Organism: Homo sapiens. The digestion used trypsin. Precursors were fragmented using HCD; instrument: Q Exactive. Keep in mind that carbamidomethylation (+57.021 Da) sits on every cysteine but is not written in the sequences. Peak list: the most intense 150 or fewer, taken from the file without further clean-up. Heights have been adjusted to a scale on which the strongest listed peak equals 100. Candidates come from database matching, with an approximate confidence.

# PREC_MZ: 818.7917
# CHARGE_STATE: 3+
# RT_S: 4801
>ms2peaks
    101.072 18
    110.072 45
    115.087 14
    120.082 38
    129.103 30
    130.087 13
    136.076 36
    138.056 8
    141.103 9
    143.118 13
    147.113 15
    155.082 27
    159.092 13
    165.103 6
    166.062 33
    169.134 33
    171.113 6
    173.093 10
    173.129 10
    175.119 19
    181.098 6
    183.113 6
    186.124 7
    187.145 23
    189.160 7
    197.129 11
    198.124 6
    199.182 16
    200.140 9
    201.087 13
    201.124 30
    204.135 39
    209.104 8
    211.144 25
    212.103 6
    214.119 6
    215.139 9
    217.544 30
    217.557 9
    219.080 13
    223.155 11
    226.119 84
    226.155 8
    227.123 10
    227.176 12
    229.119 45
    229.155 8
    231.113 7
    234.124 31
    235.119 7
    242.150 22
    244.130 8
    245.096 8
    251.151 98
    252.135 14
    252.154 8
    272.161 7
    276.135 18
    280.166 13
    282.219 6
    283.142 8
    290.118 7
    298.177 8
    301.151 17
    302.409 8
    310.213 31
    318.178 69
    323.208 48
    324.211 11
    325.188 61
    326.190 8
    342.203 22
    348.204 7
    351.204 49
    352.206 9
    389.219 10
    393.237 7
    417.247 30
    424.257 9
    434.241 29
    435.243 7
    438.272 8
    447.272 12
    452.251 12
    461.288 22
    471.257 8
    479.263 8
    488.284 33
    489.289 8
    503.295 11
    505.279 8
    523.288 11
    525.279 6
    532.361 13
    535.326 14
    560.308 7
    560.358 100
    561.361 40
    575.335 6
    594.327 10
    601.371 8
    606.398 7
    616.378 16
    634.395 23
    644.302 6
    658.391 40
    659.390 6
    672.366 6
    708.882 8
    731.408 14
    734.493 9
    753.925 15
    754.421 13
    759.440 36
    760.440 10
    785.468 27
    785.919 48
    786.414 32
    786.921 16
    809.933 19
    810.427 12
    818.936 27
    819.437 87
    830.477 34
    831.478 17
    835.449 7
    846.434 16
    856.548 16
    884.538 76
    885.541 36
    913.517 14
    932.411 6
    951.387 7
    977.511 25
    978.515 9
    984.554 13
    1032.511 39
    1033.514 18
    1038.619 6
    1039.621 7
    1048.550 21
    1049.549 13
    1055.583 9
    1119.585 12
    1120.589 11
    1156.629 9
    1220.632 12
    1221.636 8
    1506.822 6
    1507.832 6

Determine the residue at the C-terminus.
K, that is, lysine.

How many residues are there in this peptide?
25 amino acid residues.

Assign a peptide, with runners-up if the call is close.
1. IHPLVPQVPGPVTAAM[+15.9949]ATGLAVNGK, probability 99%

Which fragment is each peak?
101.072	Imm-Q
110.072	Imm-H
129.103	y1-H2O
130.087	y1-NH3
147.113	y1
186.124	y2-H2O
204.135	y2
223.155	a2
226.119	TAA-H2O internal
227.123	TAA-H2O internal iso1
242.150	GLA internal
244.130	TAA internal
251.151	b2
252.135	PGP internal
252.154	b2 iso1
272.161	VTA internal
280.166	PVT-H2O internal
290.118	AAM[+15.9949] internal
298.177	PVT internal
301.151	y3-NH3
310.213	PLV internal
318.178	y3
325.188	VPQ internal
326.190	VPQ internal iso1
348.204	b3
351.204	VPGP internal
352.206	VPGP internal iso1
393.237	b7^2+
417.247	y4
424.257	VPQV internal
438.272	LVPQ internal
447.272	HPLV internal
452.251	PGPVT internal
461.288	b4
471.257	y5-NH3
479.263	PQVPG internal
488.284	y5
489.289	y5 iso1
523.288	PGPVTA internal
532.361	a5
535.326	PLVPQ internal
560.358	b5
561.361	b5 iso1
601.371	y6
634.395	PLVPQV internal
658.391	y7
659.390	y7 iso1
708.882	y15^2+
753.925	y17-CH4SO^2+
754.421	y17-CH4SO^2+ iso1
759.440	y8
760.440	y8 iso1
785.468	b7
785.919	y17^2+
786.414	y17^2+ iso1
786.921	y17^2+ iso2
830.477	y9
831.478	y9 iso1
835.449	y18^2+
856.548	a8
884.538	b8
885.541	b8 iso1
913.517	y10-CH4SO
977.511	y10
978.515	y10 iso1
984.554	y11-CH4SO
1038.619	b10
1039.621	b10 iso1
1048.550	y11
1049.549	y11 iso1
1055.583	y12-CH4SO
1119.585	y12
1120.589	y12 iso1
1156.629	y13-CH4SO
1220.632	y13
1221.636	y13 iso1

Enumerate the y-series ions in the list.
y1, y2, y3, y4, y5, y6, y7, y8, y9, y10, y11, y12, y13, y15, y17 and y18.

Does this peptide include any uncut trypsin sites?
None present.